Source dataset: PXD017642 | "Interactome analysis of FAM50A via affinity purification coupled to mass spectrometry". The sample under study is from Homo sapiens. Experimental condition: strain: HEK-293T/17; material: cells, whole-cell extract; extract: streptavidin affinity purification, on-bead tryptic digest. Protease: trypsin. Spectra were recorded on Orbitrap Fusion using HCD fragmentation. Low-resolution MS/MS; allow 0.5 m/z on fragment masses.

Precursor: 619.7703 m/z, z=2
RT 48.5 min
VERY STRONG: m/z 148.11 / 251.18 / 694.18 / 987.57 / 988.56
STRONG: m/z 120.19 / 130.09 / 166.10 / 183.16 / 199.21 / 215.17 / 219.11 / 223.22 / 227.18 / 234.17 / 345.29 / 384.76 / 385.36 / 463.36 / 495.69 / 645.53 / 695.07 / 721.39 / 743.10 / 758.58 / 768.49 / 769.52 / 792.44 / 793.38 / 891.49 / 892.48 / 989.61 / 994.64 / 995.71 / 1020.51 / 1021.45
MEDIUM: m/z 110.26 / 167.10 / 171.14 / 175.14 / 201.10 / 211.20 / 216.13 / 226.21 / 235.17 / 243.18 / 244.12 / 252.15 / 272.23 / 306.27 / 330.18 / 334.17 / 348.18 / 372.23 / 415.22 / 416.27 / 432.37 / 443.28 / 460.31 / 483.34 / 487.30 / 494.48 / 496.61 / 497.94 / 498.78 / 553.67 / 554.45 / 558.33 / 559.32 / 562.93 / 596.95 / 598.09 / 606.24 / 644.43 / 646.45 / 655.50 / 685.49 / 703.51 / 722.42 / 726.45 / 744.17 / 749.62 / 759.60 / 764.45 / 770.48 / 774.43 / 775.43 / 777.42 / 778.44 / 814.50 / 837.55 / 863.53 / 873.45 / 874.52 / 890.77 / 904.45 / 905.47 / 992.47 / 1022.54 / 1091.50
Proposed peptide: FSAHYDAVEAE
Confidence: 99%
Calculated monoisotopic mass: 1237.5251 Da; Mass error: +0.7 ppm; Explained intensity: 26%; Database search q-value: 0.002; Measured neutral mass: 1237.526 Da; Cleavage: one end was not made by the enzyme
Explained peaks: 148.11 y1 +E; 219.11 y2 +A; 348.18 y3 +E; 235.17 b2 +FS; 306.27 b3 +A; 443.28 b4 +H; 606.24 b5 +Y; 721.39 b6 +D; 792.44 b7 +A; 891.49 b8 +V; 1020.51 b9 +E; 130.09 y1-H2O; 201.10 y2-H2O; 330.18 y3-H2O; 774.43 b7-H2O; 873.45 b8-H2O; 415.22 a4; 764.45 a7; 992.47 a9; 110.26 imm H; 722.42 b6 M+1; 793.38 b7 M+1; 874.52 b8-H2O M+1; 892.48 b8 M+1; 1021.45 b9 M+1